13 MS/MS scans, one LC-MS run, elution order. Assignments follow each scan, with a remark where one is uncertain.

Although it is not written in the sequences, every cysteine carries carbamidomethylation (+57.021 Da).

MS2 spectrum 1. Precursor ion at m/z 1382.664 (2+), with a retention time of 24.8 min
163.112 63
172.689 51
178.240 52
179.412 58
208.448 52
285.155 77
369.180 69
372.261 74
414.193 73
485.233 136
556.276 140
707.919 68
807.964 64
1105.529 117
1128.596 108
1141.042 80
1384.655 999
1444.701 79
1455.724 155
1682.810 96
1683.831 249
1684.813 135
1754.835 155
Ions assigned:
372.261 → y3 +PKK
1128.596 → y10
1682.810 → y16
414.193 → b5
485.233 → b6 +A
556.276 → b7 +A
Rank 1: AAEAAAAPAESAAPAAGEEPSKEEGEPKK
ID confidence: 60%

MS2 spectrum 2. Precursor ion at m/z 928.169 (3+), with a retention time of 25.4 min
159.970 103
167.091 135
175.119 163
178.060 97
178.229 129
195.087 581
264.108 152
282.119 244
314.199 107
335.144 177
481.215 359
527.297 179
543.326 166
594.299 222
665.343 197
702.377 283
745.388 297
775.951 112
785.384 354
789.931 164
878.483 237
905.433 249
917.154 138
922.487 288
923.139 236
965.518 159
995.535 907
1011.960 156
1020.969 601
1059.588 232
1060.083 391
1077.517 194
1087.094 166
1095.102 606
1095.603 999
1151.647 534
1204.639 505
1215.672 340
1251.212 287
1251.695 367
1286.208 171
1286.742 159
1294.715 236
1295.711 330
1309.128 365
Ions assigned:
175.119 → y1 +R
543.326 → y5
878.483 → y8 +PTH
965.518 → y9 +S
1204.639 → y12 +PAA
995.535 → y19++
1059.588 → y20++ +K
1095.102 → y21++ +A
1151.647 → y22++ +I
1215.672 → y23++ +Q
1251.212 → y24++ +A
1294.715 → y25++ +S
195.087 → b2 +GH
282.119 → b3 +S
481.215 → b5 +AQ
594.299 → b6 +I
665.343 → b7 +A
789.931 → b15++
1286.208 → y25-NH3++
264.108 → b3-H2O
335.144 → b4-H2O
167.091 → a2
922.487 → precursor-NH3+++
1060.083 → y20++ M+1
1095.603 → y21++ M+1
Rank 1: GHSAQIAKPIRPGQHPAASPTHPSAIR
ID confidence: 90%
PTMs: none; Share of listed intensity explained: 65%; Residues whose order the peaks leave open: G1-H2, P9-H15, P16-A18, P20-H22, P23-I26

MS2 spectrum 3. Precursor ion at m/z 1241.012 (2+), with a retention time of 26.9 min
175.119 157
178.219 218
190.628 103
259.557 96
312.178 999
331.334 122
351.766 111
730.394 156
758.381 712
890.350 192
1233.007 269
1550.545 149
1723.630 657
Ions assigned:
175.119 → y1 +R
312.178 → y2 +H
890.350 → y7
1723.630 → y15
758.381 → b6
730.394 → a6
Rank 1: DKTLYHPVSGSCMDCSESDHR
ID confidence: 60%

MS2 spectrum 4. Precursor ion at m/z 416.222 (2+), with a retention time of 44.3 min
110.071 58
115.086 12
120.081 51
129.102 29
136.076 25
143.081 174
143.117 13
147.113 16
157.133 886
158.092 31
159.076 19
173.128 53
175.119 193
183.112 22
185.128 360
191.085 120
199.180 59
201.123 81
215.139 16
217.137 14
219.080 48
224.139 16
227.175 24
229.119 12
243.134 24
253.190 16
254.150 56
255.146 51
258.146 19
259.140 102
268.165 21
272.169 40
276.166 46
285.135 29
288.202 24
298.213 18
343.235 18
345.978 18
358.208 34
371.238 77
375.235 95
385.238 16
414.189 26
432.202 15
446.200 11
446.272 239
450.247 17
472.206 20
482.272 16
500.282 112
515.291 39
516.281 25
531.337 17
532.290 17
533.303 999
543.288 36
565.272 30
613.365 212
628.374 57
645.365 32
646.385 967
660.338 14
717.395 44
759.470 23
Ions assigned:
175.119 → y1 +R
272.169 → y2 +P
371.238 → y3 +V
500.282 → y4 +E
613.365 → y5 +L
219.080 → b2 +SM
158.092 → y1-NH3
255.146 → y2-NH3
482.272 → y4-H2O
191.085 → a2
Rank 1: SMLEVPR
ID confidence: 90%
PTMs: none; Share of listed intensity explained: 15%; Residues whose order the peaks leave open: S1-M2
Probably mixed in: ALLSAVTR (2+), giving b2 185.128, y2 276.166, b3 298.213, y3 375.235, y4 446.272, y5 533.303, y6 646.385, y7 759.470

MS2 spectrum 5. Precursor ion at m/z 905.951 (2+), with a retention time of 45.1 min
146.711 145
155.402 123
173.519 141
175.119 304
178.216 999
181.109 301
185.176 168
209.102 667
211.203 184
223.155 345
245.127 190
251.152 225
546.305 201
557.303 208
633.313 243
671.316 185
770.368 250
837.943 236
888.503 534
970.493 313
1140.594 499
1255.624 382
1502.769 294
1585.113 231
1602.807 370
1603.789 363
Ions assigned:
175.119 → y1 +R
633.313 → y5
770.368 → y6 +H
970.493 → y8 +SI
1140.594 → y10 +GL
1255.624 → y11 +D
1602.807 → y14 +TFV
209.102 → b2 +HA
671.316 → b6
245.127 → y2-NH3
181.109 → a2
223.155 → int(IH-CO)
251.152 → int(IH)
Rank 1: HATFVDGLSIHHSFSR
ID confidence: 90%
PTMs: none; Share of listed intensity explained: 53%; Residues whose order the peaks leave open: H1-A2, T3-V5, G7-L8, S9-I10, H12-S15

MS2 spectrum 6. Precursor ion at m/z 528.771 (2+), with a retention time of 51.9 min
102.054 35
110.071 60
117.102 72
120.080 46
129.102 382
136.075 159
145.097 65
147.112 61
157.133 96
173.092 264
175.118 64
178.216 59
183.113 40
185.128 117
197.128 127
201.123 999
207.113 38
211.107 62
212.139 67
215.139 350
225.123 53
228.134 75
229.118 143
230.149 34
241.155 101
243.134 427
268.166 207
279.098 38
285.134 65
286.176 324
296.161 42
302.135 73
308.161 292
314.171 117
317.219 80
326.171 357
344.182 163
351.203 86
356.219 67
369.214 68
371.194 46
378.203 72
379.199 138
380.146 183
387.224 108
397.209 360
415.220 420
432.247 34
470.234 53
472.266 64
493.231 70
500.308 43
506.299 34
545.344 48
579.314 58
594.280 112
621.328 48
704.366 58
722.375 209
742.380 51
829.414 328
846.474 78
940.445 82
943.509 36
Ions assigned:
147.112 → y1 +K
317.219 → y3 +GI
432.247 → y4 +D
579.314 → y5 +F
742.380 → y6 +Y
829.414 → y7 +S
228.134 → b2 +VQ
129.102 → y1-H2O
415.220 → y4-NH3
940.445 → y8-NH3
470.234 → y8-H2O++
211.107 → b2-NH3
120.080 → imm. F
136.075 → imm. Y
Rank 1: VQSYFDGIK
ID confidence: 99%
PTMs: none; Share of listed intensity explained: 22%; Residues whose order the peaks leave open: V1-Q2, G7-I8

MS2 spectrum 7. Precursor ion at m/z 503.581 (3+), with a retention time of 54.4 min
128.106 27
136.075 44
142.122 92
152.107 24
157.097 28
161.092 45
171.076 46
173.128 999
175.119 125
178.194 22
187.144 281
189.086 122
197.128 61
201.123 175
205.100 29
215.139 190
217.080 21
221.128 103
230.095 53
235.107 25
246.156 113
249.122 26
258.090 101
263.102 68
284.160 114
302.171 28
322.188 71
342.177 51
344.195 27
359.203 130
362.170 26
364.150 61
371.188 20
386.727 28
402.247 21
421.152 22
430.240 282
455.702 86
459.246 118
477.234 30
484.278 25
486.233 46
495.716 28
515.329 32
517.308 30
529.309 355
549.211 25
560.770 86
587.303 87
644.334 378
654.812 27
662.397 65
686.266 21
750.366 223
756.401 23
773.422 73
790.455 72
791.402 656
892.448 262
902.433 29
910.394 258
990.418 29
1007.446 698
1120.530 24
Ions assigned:
175.119 → y1 +R
322.188 → y2 +F
459.246 → y3 +H
587.303 → y4 +Q
750.366 → y5 +Y
910.394 → y6 +C
455.702 → y6++
1007.446 → y7 +P
1120.530 → y8 +L
560.770 → y8++
654.812 → y10++ +TS
201.123 → b2 +SL
302.171 → b3 +T
990.418 → y7-NH3
495.716 → y7-NH3++
284.160 → b3-H2O
371.188 → b4-H2O
484.278 → b5-H2O
173.128 → a2
161.092 → int(TS-CO)
171.076 → int(TS-H2O)
189.086 → int(TS)
230.095 → int(PC-CO)
258.090 → int(PC)
421.152 → int(PCY)
549.211 → int(PCYQ)
686.266 → int(PCYQH)
136.075 → imm. Y
Rank 1: SLTSLPCYQHFR
ID confidence: 99%
PTMs: only the fixed ones; Share of listed intensity explained: 49%; Residues whose order the peaks leave open: S1-L2
Probably mixed in: ITFDVAPSR (2+), giving b2 215.139, y3 359.203, y4 430.240, b4 477.234, y5 529.309, y6 644.334, y7 791.402, y8 892.448

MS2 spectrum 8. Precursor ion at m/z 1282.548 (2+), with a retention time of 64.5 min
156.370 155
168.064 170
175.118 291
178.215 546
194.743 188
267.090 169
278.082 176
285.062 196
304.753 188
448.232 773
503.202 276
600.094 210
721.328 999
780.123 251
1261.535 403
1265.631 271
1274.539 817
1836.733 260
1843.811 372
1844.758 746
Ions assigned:
175.118 → y1 +R
448.232 → y3 +LC
721.328 → y6 +GTD
503.202 → b4
Rank 1: RGCEPSCLTYGQTFADGTDLCR
ID confidence: 60%

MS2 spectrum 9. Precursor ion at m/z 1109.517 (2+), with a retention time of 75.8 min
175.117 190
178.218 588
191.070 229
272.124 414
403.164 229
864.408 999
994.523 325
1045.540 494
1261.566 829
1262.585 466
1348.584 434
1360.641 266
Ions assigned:
864.408 → y8
1261.566 → y12
1348.584 → y13 +S
272.124 → b3 +AEA
403.164 → b4 +M
Rank 1: AEAMLGPSLSPGQDPEGGVDYK
ID confidence: 60%

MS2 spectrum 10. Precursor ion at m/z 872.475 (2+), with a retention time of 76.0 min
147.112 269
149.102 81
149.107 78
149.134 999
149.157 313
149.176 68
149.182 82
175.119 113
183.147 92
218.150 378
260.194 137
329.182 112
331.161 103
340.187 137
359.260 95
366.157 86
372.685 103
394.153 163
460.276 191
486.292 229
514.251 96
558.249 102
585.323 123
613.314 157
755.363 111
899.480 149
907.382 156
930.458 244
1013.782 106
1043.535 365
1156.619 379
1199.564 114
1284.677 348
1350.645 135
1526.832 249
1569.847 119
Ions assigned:
147.112 → y1 +K
218.150 → y2 +A
460.276 → y4 +LE
930.458 → b8
1043.535 → b9 +L
1156.619 → b10 +L
1284.677 → b11 +Q
329.182 → y3-H2O
Rank 1: IRESVSEELLQLEAK
ID confidence: 90%
PTMs: none; Share of listed intensity explained: 34%; Residues whose order the peaks leave open: I1-E8, L12-E13

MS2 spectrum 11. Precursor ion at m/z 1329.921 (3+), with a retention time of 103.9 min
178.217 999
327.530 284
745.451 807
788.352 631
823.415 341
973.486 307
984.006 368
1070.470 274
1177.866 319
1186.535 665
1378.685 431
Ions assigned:
788.352 → y7
1186.535 → y11
1378.685 → b13
Rank 1: HLATGHYLAAEVDPDFEEECLEFQPSVDPDQDASR
ID confidence: 60%

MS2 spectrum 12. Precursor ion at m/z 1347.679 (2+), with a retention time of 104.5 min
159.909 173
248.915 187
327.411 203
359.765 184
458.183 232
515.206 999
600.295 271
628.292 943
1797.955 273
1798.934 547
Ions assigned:
1797.955 → y17
458.183 → b3 +[Acetyl]-MFH
515.206 → b4 +G
628.292 → b5 +I
600.295 → a5
Rank 1: [Acetyl]-MFHGIPATPGIGAPGNKPELYEEVK
ID confidence: 60%

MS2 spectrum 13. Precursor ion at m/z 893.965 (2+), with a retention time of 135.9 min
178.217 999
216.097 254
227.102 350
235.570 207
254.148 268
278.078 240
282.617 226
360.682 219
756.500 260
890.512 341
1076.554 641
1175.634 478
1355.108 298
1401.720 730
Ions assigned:
890.512 → y8
1076.554 → y10 +DA
1175.634 → y11 +V
1401.720 → y13 +PE
254.148 → b3-H2O
216.097 → int(TN)
227.102 → int(PE)
Rank 1: GLTNPEVDAGLLTDIMK
ID confidence: 90%
PTMs: none; Share of listed intensity explained: 56%; Residues whose order the peaks leave open: G1-N4, P5-E6, D8-A9, G10-K17

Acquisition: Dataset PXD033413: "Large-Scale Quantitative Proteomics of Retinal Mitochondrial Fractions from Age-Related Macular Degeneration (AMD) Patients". Species of origin: Homo sapiens. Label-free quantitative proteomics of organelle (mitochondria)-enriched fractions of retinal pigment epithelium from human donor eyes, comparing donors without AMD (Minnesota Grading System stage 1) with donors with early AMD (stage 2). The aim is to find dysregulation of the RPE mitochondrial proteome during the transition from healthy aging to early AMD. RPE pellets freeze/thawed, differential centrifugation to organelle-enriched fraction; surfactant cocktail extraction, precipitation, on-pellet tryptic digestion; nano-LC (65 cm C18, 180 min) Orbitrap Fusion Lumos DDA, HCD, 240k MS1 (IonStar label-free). The sample: material: retinal pigment epithelium, organelle-enriched fraction; clinical group: early AMD (Minnesota Grading System stage 2). Protein digestion was performed with trypsin. Measured on Orbitrap Fusion Lumos.